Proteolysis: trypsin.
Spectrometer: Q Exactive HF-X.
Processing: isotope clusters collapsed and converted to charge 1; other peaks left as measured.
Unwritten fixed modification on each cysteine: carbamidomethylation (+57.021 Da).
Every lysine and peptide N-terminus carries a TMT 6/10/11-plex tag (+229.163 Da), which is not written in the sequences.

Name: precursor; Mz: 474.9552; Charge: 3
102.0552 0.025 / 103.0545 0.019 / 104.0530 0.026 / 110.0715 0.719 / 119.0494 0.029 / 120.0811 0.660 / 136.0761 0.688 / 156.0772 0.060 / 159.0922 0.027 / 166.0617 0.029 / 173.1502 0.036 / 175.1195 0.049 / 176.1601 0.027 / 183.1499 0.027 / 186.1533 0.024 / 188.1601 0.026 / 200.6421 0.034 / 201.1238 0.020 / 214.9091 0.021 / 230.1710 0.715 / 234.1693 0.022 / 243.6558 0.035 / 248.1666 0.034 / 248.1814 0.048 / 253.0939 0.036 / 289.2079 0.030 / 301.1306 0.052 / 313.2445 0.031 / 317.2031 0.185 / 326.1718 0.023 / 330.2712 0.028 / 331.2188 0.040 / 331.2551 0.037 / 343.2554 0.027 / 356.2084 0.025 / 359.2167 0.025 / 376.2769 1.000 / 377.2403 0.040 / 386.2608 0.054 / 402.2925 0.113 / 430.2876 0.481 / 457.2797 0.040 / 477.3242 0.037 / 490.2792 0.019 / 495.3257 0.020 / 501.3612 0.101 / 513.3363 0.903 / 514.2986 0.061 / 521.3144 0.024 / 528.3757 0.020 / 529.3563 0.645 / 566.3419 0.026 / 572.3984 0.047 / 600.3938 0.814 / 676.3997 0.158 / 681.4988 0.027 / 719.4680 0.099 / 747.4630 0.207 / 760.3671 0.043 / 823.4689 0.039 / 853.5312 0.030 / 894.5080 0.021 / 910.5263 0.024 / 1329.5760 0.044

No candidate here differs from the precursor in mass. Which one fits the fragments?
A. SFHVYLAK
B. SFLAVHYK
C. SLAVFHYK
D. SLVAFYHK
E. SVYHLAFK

D, peptide SLVAFYHK.

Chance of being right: 99%
Annotation: 110.0715 immonium H, 120.0811 immonium F, 136.0761 immonium Y, 230.1710 tag ion, 289.2079 a1, 301.1306 internal YH, 317.2031 b1, 376.2769 y1, 402.2925 a2, 430.2876 b2, 495.3257 y2-H2O, 501.3612 a3, 513.3363 y2, 529.3563 b3, 572.3984 a4, 600.3938 b4, 676.3997 y3, 719.4680 a5, 747.4630 b5, 823.4689 y4, 894.5080 y5, 910.5263 b6